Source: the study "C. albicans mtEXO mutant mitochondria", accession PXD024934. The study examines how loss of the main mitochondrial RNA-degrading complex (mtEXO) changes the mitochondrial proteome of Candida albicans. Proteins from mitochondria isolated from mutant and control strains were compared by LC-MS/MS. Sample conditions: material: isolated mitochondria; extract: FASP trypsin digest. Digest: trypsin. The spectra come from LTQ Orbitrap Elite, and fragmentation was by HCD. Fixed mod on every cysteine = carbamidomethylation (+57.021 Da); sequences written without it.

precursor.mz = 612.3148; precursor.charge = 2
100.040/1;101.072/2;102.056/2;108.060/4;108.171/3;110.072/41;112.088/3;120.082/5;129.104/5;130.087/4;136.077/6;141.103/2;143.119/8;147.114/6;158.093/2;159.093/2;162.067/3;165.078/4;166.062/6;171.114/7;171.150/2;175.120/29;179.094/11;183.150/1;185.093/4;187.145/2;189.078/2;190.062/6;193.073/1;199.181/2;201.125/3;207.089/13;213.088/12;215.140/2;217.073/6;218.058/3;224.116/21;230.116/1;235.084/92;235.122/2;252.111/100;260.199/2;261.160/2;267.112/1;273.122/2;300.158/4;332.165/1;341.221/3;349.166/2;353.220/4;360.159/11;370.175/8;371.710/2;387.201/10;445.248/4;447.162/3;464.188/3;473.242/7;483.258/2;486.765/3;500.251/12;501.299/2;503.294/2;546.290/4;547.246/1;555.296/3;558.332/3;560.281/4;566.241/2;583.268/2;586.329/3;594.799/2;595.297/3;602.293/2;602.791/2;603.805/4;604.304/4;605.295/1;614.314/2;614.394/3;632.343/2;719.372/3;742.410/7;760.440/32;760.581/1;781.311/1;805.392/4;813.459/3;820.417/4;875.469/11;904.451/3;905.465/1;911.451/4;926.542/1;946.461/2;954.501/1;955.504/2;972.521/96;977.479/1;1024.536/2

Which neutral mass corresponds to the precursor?
The neutral mass is 1222.615 Da, from (m/z − 1.00728) × 2.

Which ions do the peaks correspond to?
  110.072 immonium H
  112.088 immonium R-NH3
  120.082 immonium F
  158.093 y1-NH3+
  175.120 y1+
  185.093 int. PD-CO
  213.088 int. PD
  224.116 a2+
  235.084 b2-NH3+
  235.122 int. HP
  252.111 b2+
  261.160 int. FI
  273.122 y2-NH3+
  349.166 b3+
  360.159 int. PDF
  370.175 y3-NH3+
  387.201 y3+
  447.162 b4-NH3+
  464.188 b4+
  473.242 int. PDFI
  483.258 y4-NH3+
  486.765 y8++
  546.290 y9-H2O++
  555.296 y9++
  586.329 int. PDFIL
  603.805 precursor-NH3++
  604.304 precursor-NH3++ isotope
  760.440 y6+
  875.469 y7+
  955.504 y8-NH3+
  972.521 y8+

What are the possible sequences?
NHPDFILPDR
P(correct): 99%
Could also be: none

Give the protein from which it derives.
Malate synthase (MLS1, Q5APD2), residues 297 to 306.

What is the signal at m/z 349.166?
m/z: 349.166 | Ion: b3+ | Description: the first 3 residues (NHP), charge 1+

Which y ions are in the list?
y1, y3, y6, y7, y8 and y9.